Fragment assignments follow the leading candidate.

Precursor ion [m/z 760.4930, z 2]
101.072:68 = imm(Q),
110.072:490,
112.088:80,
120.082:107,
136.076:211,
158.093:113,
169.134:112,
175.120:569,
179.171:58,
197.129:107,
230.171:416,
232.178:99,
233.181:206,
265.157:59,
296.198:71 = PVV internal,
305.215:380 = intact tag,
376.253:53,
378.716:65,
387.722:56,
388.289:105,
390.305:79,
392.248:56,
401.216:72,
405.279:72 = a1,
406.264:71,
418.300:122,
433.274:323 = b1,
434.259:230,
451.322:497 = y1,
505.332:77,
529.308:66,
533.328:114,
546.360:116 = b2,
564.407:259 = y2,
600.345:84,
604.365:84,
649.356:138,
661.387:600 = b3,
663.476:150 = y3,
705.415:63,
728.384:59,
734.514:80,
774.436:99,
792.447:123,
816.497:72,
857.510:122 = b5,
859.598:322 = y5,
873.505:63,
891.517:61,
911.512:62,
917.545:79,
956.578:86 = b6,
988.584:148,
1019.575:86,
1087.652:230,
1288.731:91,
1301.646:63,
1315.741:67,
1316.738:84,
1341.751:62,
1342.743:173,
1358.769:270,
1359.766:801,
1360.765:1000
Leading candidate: (tmtpro)-QIDPVVLK(tmtpro)
Posterior probability: 99%
Precursor mass error: +5.5 ppm
Cleavages seen: 6 of 7
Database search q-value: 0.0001
Protein match: COMM domain-containing protein 3 (Commd3, Q63829)

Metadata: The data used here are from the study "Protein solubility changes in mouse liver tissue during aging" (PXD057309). The specimen is from Mus musculus. Liver fractions run on short gels, in-gel trypsin digestion, TMT 18-plex labelling, pooled, basic pH reverse-phase offline fractionation, nano C18 acidic LC-MS/MS (90 min) in data-dependent HCD mode. Digestion: trypsin. The mass spectrometer used was Orbitrap Exploris 480, with HCD as the fragmentation method.